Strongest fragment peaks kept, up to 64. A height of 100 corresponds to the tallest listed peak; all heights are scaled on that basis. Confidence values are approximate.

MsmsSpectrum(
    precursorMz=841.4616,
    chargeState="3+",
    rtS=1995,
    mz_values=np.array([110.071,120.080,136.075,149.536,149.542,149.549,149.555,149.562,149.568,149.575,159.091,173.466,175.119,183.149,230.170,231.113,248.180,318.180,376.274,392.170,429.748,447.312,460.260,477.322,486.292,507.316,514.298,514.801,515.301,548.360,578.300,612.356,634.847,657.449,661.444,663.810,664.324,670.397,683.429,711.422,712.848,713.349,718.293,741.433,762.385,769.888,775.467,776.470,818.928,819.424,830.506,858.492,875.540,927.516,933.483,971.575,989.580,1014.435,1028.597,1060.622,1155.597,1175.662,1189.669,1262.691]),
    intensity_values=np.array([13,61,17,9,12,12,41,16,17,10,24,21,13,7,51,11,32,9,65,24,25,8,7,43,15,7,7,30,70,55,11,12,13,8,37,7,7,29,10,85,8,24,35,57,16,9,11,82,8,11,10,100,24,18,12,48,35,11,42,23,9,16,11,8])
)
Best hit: (+229.16)-VADPVFIGFSAEANVDIATK(+229.16) (90%)
Formula: C110[13C]8H186N24[15N]2O34
Error: -8.1 ppm
Explained intensity: 57%
Bonds covered: 17 of 19
Protein match: UDP-N-acetylglucosamine diphosphorylase (CTHT_0058610, G0SCW5)
Residues whose order the peaks leave open: V1-D3
Marked peaks: y1 (376.274); y2 (477.322); y3 (548.360); y4 (661.444); y5 (776.470); y6 (875.540); y7 (989.580); y8 (1060.622); y9 (1189.669); b3 (515.301); b4 (612.356); b5 (711.422); b6 (858.492); b7 (971.575); b8 (1028.597); b9 (1175.662); b10 (1262.691); y7-H2O²⁺ (486.292); a5 (683.429); internal-FIG (318.180); internal-PVFIG (514.298); immonium F (120.080); intact tag (230.170)

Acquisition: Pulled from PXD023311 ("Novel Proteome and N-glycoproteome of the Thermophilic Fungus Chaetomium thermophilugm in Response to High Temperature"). Sample from Thermochaetoides thermophila. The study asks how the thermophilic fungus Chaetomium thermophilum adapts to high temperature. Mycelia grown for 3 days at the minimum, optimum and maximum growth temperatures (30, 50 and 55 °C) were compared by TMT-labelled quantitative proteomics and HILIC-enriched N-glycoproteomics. Sample details: strain: CGMCC 3.17990; material: mycelium; medium: CCM medium; time: 3 days growth; temperature: 30, 50 and 55 °C mixed in one TMT set; fraction: 3. Cleavage enzyme: trypsin. Instrument: Q Exactive Plus, HCD.